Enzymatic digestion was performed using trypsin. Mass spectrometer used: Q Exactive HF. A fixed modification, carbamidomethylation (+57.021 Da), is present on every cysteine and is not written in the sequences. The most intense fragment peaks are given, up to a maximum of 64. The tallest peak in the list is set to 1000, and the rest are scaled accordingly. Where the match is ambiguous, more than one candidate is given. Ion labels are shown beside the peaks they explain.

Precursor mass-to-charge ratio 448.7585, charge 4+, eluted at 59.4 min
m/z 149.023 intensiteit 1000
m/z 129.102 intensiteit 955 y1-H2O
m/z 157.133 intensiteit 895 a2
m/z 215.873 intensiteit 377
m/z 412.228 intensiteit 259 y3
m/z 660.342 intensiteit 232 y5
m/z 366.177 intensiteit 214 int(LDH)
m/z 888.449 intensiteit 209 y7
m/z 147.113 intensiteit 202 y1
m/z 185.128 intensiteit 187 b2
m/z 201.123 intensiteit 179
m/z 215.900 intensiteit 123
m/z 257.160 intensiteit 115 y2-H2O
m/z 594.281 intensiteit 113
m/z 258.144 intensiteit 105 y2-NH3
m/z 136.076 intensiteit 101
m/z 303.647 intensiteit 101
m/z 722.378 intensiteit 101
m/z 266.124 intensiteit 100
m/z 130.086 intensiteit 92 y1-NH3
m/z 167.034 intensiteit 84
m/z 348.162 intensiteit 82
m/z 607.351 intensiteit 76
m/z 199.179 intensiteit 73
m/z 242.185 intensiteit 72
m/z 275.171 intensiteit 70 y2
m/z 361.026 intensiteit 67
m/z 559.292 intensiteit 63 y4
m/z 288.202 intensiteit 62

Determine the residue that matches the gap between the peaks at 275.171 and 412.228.
The gap comes to 137.057. The residue that fits is histidine (H), residue mass 137.059.

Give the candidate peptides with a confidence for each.
AIIKLDHIDITFHQK - almost certain, 99%

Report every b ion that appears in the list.
b2.

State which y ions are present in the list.
y1, y2, y3, y4, y5 and y7.

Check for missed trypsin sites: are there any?
1 skipped, after K4.